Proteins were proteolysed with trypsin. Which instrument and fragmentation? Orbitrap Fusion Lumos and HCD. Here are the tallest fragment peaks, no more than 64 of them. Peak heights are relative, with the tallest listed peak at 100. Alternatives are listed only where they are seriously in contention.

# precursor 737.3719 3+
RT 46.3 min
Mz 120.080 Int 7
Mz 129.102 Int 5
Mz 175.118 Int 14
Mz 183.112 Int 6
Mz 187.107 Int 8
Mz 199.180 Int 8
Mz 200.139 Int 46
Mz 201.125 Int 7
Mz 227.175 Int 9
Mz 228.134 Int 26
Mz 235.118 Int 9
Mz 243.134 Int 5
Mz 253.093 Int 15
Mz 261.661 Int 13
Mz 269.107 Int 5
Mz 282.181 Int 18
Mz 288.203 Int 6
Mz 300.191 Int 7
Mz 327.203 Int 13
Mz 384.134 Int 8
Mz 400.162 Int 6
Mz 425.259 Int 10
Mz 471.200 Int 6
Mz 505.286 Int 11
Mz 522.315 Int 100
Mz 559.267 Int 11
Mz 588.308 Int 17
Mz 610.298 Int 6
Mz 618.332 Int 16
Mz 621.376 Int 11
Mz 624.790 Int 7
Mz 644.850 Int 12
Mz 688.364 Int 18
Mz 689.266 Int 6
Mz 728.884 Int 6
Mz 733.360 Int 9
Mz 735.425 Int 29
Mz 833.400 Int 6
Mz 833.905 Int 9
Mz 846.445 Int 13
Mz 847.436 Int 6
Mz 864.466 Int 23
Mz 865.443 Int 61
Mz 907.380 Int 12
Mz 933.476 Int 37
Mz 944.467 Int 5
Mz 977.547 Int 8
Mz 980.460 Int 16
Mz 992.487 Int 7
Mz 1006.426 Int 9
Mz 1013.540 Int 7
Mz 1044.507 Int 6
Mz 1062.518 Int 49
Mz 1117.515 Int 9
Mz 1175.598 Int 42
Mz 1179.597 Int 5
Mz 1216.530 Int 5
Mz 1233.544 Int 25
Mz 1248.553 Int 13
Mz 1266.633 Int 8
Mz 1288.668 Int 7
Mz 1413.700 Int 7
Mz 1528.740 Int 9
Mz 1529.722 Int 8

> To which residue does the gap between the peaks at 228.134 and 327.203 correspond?
That is a gap of 99.069, so it matches valine (V) (residue mass 99.068).

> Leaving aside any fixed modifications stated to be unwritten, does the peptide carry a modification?
Nope.

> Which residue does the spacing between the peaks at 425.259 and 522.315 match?
Difference 97.056, in line with proline (P) (residue mass 97.053).

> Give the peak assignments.
- y1 +R, 175.118
- y2 +L, 288.203
- y3 +H, 425.259
- y4 +P, 522.315
- y4(2+), 261.661
- y5 +V, 621.376
- y6 +N, 735.425
- y7 +E, 864.466
- y8 +L, 977.547
- y10 +SD, 1179.597
- y11 +S, 1266.633
- y12 +F, 1413.700
- y13 +D, 1528.740
- y14(2+) +H, 833.400
- b2 +NL, 228.134
- b3 +V, 327.203
- b8, 944.467
- b11 +SSD, 1233.544
- y4-17, 505.286
- y7-18, 846.445
- y7-17, 847.436
- b11-17, 1216.530
- a2, 200.139
- int. PH, 235.118
- int. LE, 243.134
- int. HD, 253.093
- int. FHD, 400.162
- int. AFHD, 471.200
- immonium F, 120.080
- y14(2+) iso1, 833.905

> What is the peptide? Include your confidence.
* NLVAFHDFSSDLENVPHLR, probability 99%

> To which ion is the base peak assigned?
The peak at m/z 522.315 is the ion y4, which here means the last 4 residues (PHLR), charge 1+.

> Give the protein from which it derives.
Prolargin (Prelp, Q9JK53), residues 331 to 349.

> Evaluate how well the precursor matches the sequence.
Theoretical m/z = 737.3711, thus error = +1.0 ppm.

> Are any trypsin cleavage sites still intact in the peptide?
Missed cleavages: none.